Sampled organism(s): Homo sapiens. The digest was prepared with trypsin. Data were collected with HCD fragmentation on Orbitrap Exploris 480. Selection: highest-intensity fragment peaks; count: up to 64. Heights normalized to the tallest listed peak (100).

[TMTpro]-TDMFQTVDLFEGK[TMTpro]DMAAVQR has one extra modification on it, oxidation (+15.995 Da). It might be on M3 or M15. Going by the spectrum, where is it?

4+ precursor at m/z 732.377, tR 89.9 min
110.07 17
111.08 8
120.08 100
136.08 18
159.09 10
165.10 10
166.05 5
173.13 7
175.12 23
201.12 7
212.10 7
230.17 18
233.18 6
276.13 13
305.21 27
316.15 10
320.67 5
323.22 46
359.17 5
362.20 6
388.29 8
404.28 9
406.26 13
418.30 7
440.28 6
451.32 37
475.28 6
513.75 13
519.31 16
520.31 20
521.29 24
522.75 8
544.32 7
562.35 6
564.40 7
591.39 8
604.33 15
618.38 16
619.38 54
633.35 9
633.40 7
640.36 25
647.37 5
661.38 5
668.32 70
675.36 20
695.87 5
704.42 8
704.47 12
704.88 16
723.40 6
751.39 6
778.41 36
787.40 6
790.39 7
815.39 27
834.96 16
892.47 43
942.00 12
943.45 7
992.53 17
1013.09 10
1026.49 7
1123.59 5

Modification site M3, peptide [TMTpro]-TDM[Oxidation]FQTVDLFEGK[TMTpro]DMAAVQR. Evidence: b3 at 668.32, y11^2 at 778.41 and y13^2 at 892.47. Fits M3. Does not fit M15.

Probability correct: 99%
Assigned peaks: imm F at 120.08; b3 at 668.32; y13^2 at 892.47; y11^2 at 778.41; b4 at 815.39; tag ion at 305.21; y9^2 at 640.36; b2 at 521.29; y1 at 175.12; y6 at 675.36; y15^2 at 992.53; y12^2 at 834.96; y10^2 at 704.88; b3-64 at 604.33; FQ internal at 276.13; b1 at 406.26; y14^2 at 942.00; TVD internal at 316.15; b5 at 943.45; y7 at 790.39; y5 at 544.32; TV-28 internal at 173.13; b6-18 at 1026.49; TV internal at 201.12; b4-64 at 751.39; a4 at 787.40; y10-18^2 at 695.87